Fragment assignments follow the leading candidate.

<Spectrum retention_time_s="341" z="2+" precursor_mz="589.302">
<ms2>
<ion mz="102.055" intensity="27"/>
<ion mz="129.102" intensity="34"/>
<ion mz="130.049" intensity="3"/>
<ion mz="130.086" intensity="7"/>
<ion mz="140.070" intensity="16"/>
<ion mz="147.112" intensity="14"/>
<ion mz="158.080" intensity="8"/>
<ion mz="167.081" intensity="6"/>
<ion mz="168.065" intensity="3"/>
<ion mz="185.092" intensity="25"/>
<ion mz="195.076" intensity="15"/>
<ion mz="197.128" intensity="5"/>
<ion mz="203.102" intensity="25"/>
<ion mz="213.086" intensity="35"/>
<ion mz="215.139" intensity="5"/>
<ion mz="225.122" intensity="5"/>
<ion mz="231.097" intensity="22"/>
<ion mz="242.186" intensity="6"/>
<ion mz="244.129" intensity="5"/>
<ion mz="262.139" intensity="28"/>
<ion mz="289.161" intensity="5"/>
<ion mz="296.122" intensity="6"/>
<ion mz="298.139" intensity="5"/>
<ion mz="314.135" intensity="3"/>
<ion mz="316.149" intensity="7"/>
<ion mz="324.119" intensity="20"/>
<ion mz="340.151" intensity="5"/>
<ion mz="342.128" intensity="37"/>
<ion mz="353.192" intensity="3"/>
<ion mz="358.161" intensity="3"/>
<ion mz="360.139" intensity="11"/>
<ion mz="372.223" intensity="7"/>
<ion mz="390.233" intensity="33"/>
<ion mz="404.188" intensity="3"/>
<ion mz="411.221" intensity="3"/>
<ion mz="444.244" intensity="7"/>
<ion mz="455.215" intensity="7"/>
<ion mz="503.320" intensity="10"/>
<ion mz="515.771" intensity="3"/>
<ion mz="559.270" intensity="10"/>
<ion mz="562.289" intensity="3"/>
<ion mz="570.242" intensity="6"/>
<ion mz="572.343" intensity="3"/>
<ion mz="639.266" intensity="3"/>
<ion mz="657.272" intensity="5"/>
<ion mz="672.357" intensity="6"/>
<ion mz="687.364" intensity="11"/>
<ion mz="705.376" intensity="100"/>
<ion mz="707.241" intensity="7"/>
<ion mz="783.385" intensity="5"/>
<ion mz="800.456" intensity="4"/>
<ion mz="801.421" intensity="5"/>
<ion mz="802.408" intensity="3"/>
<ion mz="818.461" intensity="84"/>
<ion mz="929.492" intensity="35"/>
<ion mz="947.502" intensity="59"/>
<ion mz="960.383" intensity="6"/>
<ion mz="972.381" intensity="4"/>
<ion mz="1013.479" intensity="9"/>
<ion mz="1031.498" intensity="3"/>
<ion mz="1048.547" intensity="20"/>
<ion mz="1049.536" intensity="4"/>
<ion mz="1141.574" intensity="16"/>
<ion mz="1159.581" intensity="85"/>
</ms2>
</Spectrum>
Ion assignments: 147.112 -> y1 +K; 262.139 -> y2 +D; 390.233 -> y3 +K; 503.320 -> y4 +L; 705.376 -> y6 +DS; 353.192 -> y6^2+; 818.461 -> y7 +L; 947.502 -> y8 +E; 1048.547 -> y9 +T; 231.097 -> b2 +ET; 360.139 -> b3 +E; 129.102 -> y1-18; 130.086 -> y1-17; 244.129 -> y2-18; 372.223 -> y3-18; 572.343 -> y5-18; 687.364 -> y6-18; 800.456 -> y7-18; 929.492 -> y8-18; 515.771 -> y9-18^2+; 213.086 -> b2-18; 342.128 -> b3-18; 455.215 -> b4-18; 570.242 -> b5-18; 657.272 -> b6-18; 1013.479 -> b9-18; 102.055 -> a1; 203.102 -> a2; 242.186 -> int. LK; 298.139 -> int. LDS-18; 316.149 -> int. LDS; 340.151 -> int. ELD-18; 358.161 -> int. ELD; 444.244 -> int. DSLK
Proposed sequence: ETELDSLKDK
Probability correct: 0.99
Modifications: none
Molecular formula: C49H84N12O21
Monoisotopic mass: 1176.5874 Da
Explained intensity: 70%
Cleavages seen: 8 of 9
Residues the ladder does not order: D5-S6

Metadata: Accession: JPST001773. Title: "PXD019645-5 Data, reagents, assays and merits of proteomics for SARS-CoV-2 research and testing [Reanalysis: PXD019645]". The sample was digested using trypsin. Note that the instrument was Orbitrap Fusion Lumos.